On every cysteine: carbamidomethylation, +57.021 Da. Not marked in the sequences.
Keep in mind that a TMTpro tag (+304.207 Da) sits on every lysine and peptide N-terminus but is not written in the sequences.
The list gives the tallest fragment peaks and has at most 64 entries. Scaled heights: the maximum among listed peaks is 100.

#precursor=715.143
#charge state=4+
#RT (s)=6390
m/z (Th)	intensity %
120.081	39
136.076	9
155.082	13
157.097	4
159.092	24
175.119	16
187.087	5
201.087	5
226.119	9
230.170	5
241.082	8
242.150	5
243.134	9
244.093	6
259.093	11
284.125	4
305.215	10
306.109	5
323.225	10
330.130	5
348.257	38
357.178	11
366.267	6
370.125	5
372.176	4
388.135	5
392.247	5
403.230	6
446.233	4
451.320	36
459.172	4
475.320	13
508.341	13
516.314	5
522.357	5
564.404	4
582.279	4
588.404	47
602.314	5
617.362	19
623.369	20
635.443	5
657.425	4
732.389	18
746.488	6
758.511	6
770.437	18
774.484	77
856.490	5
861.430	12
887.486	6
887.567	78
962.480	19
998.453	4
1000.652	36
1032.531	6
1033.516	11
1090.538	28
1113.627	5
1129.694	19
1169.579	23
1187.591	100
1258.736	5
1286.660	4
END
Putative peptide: GLLWLLEEEALVPGATEDTLLDR
Posterior probability: 0.99
Next best: none
Calculated mass: 2856.5445 Da | Explained intensity: 69% | From protein: Unconventional myosin-XVIIIa (Myo18a, D3ZFD0) | Protein positions: 878-900 | Species: Rattus norvegicus | Neutral mass: 2856.543 Da
Identified fragments: y1+ = 175.119, y3+ = 403.230, y4+ = 516.314, y5+ = 617.362, y6+ = 732.389, y7+ = 861.430, y8+ = 962.480, y9+ = 1033.516, y10+ = 1090.538, y11+ = 1187.591, y12+ = 1286.660, b2+ = 475.320, b3+ = 588.404, b4+ = 774.484, b5+ = 887.567, b6+ = 1000.652, b7+ = 1129.694, b8+ = 1258.736, y11-H2O+ = 1169.579, a4+ = 746.488, int PG = 155.082, int EA = 201.087, int PGA = 226.119, int EE-H2O = 241.082, int LE = 243.134, int EE = 259.093, int EEA = 330.130, int EEE-H2O = 370.125, int LEE = 372.176, int EEE = 388.135, int EEEA = 459.172, immonium W = 159.092, tag ion = 305.215

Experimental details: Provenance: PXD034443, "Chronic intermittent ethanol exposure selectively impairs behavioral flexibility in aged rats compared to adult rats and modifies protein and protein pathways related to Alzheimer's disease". The sample was obtained from Rattus norvegicus. The proteins had been digested by trypsin. Instrument = Q Exactive HF.